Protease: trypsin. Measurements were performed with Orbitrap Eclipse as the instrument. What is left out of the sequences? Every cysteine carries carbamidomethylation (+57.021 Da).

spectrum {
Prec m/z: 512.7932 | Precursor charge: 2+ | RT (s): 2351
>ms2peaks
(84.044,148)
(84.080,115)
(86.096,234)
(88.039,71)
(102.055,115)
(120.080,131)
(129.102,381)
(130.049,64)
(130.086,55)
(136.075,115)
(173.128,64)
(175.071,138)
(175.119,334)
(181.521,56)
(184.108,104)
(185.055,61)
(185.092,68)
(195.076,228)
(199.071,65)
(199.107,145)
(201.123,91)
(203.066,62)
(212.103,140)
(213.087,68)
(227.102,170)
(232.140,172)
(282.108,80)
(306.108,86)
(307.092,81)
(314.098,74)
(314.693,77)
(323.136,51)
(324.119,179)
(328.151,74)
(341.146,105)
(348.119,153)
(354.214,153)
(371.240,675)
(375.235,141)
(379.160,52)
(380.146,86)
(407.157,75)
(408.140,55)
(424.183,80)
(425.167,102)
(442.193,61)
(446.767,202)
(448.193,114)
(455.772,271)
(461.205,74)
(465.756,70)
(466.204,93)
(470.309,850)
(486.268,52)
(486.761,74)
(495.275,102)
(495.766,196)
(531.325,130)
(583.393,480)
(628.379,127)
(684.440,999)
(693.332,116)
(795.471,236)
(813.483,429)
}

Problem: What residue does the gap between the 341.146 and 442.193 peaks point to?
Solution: Gap of 101.047 observed, consistent with residue mass 101.048 for threonine (T).

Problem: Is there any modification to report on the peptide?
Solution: Modifications to report: none.

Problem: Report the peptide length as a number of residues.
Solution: It has 9 residues.

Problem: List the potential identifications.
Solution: NPETIVPVR [very high, 99%]

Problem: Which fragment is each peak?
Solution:
- 84.044: E-H2O immonium
- 86.096: L/I immonium
- 102.055: E immonium
- 175.119: y1
- 184.108: a2
- 195.076: b2-NH3
- 199.107: int. PE-CO
- 212.103: b2
- 227.102: int. PE
- 323.136: b3-H2O
- 324.119: b3-NH3
- 328.151: int. PET
- 341.146: b3
- 354.214: y3-NH3
- 371.240: y3
- 424.183: b4-H2O
- 425.167: b4-NH3
- 442.193: b4
- 446.767: y8-H2O++
- 455.772: y8++
- 470.309: y4
- 583.393: y5
- 684.440: y6
- 795.471: y7-H2O
- 813.483: y7